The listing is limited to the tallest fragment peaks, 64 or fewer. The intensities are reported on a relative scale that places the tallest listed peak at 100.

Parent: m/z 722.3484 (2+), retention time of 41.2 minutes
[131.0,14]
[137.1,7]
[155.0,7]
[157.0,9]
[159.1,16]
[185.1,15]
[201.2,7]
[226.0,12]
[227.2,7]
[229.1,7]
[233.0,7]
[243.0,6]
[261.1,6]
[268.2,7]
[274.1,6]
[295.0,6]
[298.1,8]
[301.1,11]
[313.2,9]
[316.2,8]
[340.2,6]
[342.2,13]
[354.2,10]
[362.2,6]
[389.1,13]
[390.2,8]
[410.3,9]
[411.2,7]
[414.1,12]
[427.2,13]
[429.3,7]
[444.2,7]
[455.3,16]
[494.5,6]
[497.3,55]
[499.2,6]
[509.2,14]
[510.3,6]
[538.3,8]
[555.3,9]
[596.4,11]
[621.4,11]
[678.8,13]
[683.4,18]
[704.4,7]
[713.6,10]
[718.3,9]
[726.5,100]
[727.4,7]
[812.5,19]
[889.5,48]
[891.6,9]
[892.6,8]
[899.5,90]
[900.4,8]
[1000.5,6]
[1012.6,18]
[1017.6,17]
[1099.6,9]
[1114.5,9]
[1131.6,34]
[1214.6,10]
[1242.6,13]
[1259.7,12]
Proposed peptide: SPQNQYPAELMR[Label:13C(6)15N(4)]
P(correct): 0.99
Not ruled out: none
Error: -2.0 ppm
Bond coverage: 7 of 11
Species: Homo sapiens
Precursor neutral mass: 1442.682 Da
Residues the ladder does not order: P2-Q3, P7-E9, M11-R12
Matched peaks: y2 (316.2) | y3 (429.3) | y6 (726.5) | y7 (889.5) | y8 (1017.6) | y8++ (509.2) | y9 (1131.6) | y11++ (678.8) | b3 (313.2) | b4 (427.2) | b5 (555.3) | b6 (718.3) | y2-H2O (298.1) | y8-NH3 (1000.5) | b4-NH3 (410.3) | b5-NH3 (538.3) | a2 (157.0) | y1 or b2 (185.1) | b11-NH3 or y10-NH3 (1242.6) | y10 or b11 (1259.7) | parent-H2O++ (713.6) | y6 13C (727.4)

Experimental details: The sample material stems from Homo sapiens. Sample conditions: strain: HEK293 Flp-In T-REx; material: whole cell lysate; medium: SILAC DMEM high glucose with 10% dialyzed FBS; time: 72 h after siRNA transfection; silac mix: TRABD siRNA versus non-targeting siRNA. The peptides come from proteins digested with trypsin. Measured on Orbitrap Ascend (HCD). Fragment m/z values are accurate only to about 0.5.